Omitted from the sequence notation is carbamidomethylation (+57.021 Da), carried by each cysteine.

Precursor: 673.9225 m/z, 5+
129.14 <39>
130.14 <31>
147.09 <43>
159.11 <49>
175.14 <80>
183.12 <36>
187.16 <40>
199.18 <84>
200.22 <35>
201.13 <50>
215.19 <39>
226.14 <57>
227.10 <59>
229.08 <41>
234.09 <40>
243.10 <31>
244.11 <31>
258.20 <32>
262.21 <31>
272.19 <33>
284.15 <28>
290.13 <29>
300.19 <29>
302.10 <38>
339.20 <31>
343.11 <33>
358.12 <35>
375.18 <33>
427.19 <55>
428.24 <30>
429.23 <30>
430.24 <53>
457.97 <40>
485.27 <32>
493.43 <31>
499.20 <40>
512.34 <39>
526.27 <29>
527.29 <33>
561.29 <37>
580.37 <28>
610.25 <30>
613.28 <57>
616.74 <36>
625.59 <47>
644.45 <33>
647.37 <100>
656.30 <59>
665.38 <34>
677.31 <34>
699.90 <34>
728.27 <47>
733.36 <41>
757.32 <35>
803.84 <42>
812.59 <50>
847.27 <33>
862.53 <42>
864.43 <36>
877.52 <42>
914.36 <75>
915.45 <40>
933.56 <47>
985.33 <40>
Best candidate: NFLHLTDKDGEQPQILLEDSSAGEDSVHDR - 0.99
Formula: C142H221N41O54; Precursor mass error: -1.4 ppm; Protein's organism: Homo sapiens; Neutral mass: 3364.576 Da; Order not fixed by the main ion series: N1-L3, L5-K8, D9-D19, G23-E24
Interpreted peaks: {"y1": 175.14, "y2": 290.13, "y3": 427.19, "y4": 526.27, "y5": 613.28, "y6": 728.27, "y8": 914.36, "y9": 985.33, "y11²⁺": 580.37, "b3": 375.18, "b4": 512.34, "b8²⁺": 485.27, "a2": 234.09, "y8 iso1": 915.45}

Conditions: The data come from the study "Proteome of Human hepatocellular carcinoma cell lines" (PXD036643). Biological source: Homo sapiens. Sample details: run type: fraction series; strain: HCCLM3; material: cultured cells; health: hepatocellular carcinoma; medium: DMEM with 10% fetal bovine serum; extract: whole-cell lysate tryptic peptides, high-pH reversed-phase fractionated; fraction: 3. The sample was digested using trypsin. Recorded with HCD fragmentation (instrument: Q Exactive HF). Fragment tolerance: 0.5 m/z.